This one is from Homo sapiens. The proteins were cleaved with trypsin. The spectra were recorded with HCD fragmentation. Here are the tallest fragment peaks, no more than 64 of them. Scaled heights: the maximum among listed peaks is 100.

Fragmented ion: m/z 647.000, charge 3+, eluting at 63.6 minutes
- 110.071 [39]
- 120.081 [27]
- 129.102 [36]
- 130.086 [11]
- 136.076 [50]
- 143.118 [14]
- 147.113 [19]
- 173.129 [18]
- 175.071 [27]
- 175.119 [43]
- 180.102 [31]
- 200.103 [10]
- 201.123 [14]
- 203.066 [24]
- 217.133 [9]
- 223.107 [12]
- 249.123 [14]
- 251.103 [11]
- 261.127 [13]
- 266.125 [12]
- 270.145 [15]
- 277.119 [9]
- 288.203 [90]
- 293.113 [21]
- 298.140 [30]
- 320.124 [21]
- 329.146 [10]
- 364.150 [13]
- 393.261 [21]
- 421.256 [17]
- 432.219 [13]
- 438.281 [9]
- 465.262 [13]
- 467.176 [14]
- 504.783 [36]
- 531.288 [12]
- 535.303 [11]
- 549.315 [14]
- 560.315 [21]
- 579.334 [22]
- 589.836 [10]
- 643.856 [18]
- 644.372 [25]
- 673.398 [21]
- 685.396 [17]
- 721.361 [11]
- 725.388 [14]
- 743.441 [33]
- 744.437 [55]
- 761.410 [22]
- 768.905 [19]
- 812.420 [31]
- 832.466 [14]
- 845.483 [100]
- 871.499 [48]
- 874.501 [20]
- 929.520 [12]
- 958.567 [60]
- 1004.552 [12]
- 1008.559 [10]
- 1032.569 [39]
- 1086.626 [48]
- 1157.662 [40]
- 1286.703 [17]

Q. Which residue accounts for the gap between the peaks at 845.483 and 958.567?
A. Subtraction gives 113.084, which matches the residue mass of leucine or isoleucine (L/I) (113.084).

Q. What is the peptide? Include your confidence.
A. DSISSYEAQITALKQER
Chance of being right: 0.99

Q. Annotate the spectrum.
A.
136.076 → immonium Y
173.129 → internal SI-CO
175.071 → a2+
175.119 → y1+
200.103 → internal AQ
201.123 → internal SI
203.066 → b2+
223.107 → internal SY-CO
251.103 → internal SY
293.113 → internal YE
298.140 → b3-H2O+
329.146 → internal EAQ
364.150 → internal YEA
432.219 → y3+
467.176 → internal SSYE
535.303 → y9-NH3++
560.315 → y4+
579.334 → y10++
643.856 → y11++
673.398 → y5+
725.388 → y12++
744.437 → y6+
768.905 → y13++
812.420 → y14++
845.483 → y7+
958.567 → y8+
1086.626 → y9+
1157.662 → y10+
1286.703 → y11+